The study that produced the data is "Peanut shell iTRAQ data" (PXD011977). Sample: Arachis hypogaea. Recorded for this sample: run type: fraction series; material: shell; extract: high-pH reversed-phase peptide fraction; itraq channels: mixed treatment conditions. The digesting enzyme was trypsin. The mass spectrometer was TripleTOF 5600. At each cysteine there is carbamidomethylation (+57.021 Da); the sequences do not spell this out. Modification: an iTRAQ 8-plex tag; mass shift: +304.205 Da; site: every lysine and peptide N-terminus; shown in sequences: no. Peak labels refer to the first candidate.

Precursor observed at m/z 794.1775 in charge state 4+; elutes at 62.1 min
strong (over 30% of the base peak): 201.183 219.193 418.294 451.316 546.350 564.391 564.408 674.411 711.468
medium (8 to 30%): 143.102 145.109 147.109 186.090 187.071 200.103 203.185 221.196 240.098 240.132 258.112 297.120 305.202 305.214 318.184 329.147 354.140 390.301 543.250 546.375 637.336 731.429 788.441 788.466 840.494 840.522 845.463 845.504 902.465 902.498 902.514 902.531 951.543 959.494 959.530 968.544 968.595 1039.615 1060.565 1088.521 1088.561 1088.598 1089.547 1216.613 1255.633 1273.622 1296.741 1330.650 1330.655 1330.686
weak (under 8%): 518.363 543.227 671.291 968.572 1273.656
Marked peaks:
451.32 y1 +K
564.41 y2 +L
711.47 y3 +F
840.52 y4 +E
968.57 y5 +Q
1039.62 y6 +A
1296.74 y9 +GSL
418.29 b1 +L
546.35 b2 +Q
674.41 b3 +Q
731.43 b4 +G
788.47 b5 +G
845.46 b6 +G
902.50 b7 +G
959.53 b8 +G
1088.56 b9 +E
1216.61 b10 +Q
1273.66 b11 +G
1330.66 b12 +G
951.54 y5-17
1255.63 b11-18
390.30 a1
518.36 a2
1060.57 a9
187.07 int(GE)
200.10 int(AQ)
329.15 int(AQE)
Suggested sequence: LQQGGGGGEQGGFLGMVGSLAQEFLK
Estimated confidence: high
Modified residues: only the fixed ones | Elemental formula: C126[13C]14H225N37[15N]2O42S | Error: +0.3 ppm | Intensity explained: 55% | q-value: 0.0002 | Stretches of unproven order: F13-V17, G18-L20